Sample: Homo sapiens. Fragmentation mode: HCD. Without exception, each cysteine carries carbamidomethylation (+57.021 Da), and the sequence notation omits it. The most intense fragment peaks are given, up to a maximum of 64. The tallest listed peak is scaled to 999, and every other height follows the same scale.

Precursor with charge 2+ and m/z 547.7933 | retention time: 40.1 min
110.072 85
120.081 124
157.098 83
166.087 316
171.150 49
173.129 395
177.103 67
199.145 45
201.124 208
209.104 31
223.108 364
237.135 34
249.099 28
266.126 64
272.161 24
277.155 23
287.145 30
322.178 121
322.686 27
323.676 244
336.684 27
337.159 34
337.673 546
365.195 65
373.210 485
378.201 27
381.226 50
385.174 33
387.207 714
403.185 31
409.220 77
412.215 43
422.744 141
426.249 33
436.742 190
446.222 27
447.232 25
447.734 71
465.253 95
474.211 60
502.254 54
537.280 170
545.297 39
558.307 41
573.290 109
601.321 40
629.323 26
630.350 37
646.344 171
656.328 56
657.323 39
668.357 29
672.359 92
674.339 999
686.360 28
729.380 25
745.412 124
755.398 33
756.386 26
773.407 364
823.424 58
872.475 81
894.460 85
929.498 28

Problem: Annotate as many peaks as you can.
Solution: {"166.087": "y1 +F", "223.108": "y2 +G", "322.178": "y3 +V", "558.307": "y5 +HV", "686.360": "y6 +Q", "823.424": "y7 +H", "412.215": "y7^2", "894.460": "y8 +A", "447.734": "y8^2", "201.124": "b2 +SL", "272.161": "b3 +A", "409.220": "b4 +H", "537.280": "b5 +Q", "674.339": "b6 +H", "337.673": "b6^2", "773.407": "b7 +V", "387.207": "b7^2", "872.475": "b8 +V", "436.742": "b8^2", "929.498": "b9 +G", "465.253": "b9^2", "656.328": "b6-H2O", "755.398": "b7-H2O", "756.386": "b7-NH3", "378.201": "b7-H2O^2", "173.129": "a2", "381.226": "a4", "646.344": "a6", "745.412": "a7", "157.098": "internal VG", "171.150": "internal VV-CO", "199.145": "internal VV", "209.104": "internal AH", "237.135": "internal HV", "266.126": "internal HQ", "365.195": "internal QHV", "403.185": "internal HQH", "502.254": "internal HQHV", "110.072": "imm H", "120.081": "imm F"}

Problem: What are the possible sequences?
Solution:
* SLAHQHVVGF (99%)

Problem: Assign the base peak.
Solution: Assignment for m/z 674.339: b6, i.e. the first 6 residues (SLAHQH), charge 1+.